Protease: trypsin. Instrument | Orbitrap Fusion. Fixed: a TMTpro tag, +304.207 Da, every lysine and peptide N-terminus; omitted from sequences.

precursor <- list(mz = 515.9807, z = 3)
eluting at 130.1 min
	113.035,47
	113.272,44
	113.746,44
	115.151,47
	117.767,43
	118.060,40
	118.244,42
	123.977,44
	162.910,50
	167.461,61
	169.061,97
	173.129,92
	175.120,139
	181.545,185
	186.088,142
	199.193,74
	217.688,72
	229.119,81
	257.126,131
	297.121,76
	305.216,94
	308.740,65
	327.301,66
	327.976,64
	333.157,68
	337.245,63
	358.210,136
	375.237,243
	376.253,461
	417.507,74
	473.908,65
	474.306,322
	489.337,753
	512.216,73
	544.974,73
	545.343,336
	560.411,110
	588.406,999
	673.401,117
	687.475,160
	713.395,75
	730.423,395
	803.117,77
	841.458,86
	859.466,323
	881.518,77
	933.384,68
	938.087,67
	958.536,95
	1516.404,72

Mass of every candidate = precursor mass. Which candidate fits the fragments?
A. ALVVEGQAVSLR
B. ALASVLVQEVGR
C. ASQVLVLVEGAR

A
Matched b and y ions per candidate: 12 for A, 3 for B and 2 for C.

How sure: 0.99
Annotation:
| m/z | ion |
|---|---|
| 588.41 | b3 |
| 489.34 | b2 |
| 376.25 | b1 |
| 730.42 | y7 |
| 545.34 | y5 |
| 859.47 | y8 |
| 474.31 | y4 |
| 375.24 | y3 |
| 687.48 | b4 |
| 186.09 | int. GQ |
| 175.12 | y1 |
| 358.21 | y3-NH3 |
| 257.13 | int. GQA |
| 673.40 | y6 |
| 560.41 | a3 |
| 958.54 | y9 |
| 305.22 | intact tag |
| 841.46 | y8-H2O |
| 229.12 | int. VE |
| 713.40 | y7-NH3 |